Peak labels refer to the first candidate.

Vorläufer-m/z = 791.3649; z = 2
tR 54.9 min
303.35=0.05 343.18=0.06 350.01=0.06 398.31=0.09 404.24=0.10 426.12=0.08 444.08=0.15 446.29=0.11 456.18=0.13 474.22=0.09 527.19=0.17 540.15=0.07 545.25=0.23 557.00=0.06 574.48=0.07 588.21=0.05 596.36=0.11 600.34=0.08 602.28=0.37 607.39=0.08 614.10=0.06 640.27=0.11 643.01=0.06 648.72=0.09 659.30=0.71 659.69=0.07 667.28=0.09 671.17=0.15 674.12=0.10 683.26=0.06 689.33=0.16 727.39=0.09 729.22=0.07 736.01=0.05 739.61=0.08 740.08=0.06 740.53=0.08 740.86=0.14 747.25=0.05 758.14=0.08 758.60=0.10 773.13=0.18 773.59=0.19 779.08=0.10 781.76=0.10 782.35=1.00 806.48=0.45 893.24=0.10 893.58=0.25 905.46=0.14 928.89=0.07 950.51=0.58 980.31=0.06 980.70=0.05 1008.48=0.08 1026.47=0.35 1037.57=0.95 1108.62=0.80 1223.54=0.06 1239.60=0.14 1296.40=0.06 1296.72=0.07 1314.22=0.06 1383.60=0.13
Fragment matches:
303.35,y3+
343.18,b4+
404.24,y4+
446.29,a5+
456.18,b5-H2O+
474.22,b5+
527.19,b6-H2O+
545.25,b6+
602.28,y6+
659.30,y7+
689.33,b8+
740.86,y16++
782.35,parent-H2O++
806.48,y8+
893.58,y9+
905.46,b10-H2O+
950.51,y10+
980.31,b11+
1037.57,y11+
1108.62,y12+
1239.60,y13+
1296.72,y14+
1383.60,y15+
Interpretation: TPSGMASGSFGPTTAGR, very high, 99%
PTMs: none; Theoretical neutral mass: 1580.7253 Da; Cleavages seen: 13 of 16; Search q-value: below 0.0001; Protein match: fumarate hydratase (AB1Y20_002565, A0AB34J9P3); Protein positions: 449-465; Taxon: Prymnesium parvum; Observed mass: 1580.715 Da; Order not fixed by the main ion series: P12-T13, A15-R17

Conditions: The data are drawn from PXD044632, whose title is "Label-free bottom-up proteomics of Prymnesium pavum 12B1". The sample was obtained from Prymnesium parvum. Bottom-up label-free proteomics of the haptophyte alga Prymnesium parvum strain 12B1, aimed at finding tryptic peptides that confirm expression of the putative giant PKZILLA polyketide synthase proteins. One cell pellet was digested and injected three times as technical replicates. Lyophilized cells lysed in urea/SDS buffer, sonicated, reduced (DTT), alkylated (IAA), trypsin digested; nanoLC C18 (150 mm) 183-min gradient, Orbitrap Fusion positive mode, data-dependent HCD with ion-trap MS2. Sample details: strain: 12B1; material: lyophilized cell pellet; extract: tryptic peptides (urea/SDS lysate). Proteolysis: trypsin. Note that the data were acquired on Orbitrap Fusion with CID fragmentation. The fragment scans are low resolution (about ±0.5 m/z).